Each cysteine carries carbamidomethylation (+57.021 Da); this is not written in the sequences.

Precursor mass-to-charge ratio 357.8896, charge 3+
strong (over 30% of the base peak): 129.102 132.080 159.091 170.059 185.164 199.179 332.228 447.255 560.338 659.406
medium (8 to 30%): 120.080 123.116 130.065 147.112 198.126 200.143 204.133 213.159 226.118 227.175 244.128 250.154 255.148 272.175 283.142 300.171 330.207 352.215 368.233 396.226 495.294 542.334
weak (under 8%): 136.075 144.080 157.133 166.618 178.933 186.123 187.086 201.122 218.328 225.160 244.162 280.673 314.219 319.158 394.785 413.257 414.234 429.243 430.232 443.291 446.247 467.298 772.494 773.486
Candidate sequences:
1) WLIVIDKGK	very strong
Calculated mass: 1070.6488 Da | Precursor mass error: -1.7 ppm | Bond coverage: 8 of 8 | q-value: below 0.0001 | Taxon: Caenorhabditis elegans | Measured neutral mass: 1070.647 Da | Order not fixed by the main ion series: none
Peak identities:
ion	m/z
y1	147.112
y2	204.133
y3	332.228
y3++	166.618
y4	447.255
y5	560.338
y5++	280.673
y6	659.406
y6++	330.207
y7	772.494
y8++	443.291
b2	300.171
b3	413.257
y1-H2O	129.102
y2-H2O	186.123
y3-H2O	314.219
y4-H2O	429.243
y4-NH3	430.232
y5-H2O	542.334
a2	272.175
precursor-NH3+++	352.215
internal IV-CO	185.164
internal LI-CO	199.179
internal IV	213.159
internal LI	227.175
internal DK	244.128
internal IDKG	414.234
imm. W	159.091

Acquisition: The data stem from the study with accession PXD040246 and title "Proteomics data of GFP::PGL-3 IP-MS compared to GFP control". Sample organism: Caenorhabditis elegans. Sample details: material: embryos; treatment: heat stress (26 °C); extract: GFP-Trap immunoprecipitation. Protein cleavage by trypsin. Acquired on Orbitrap Exploris 480 with HCD.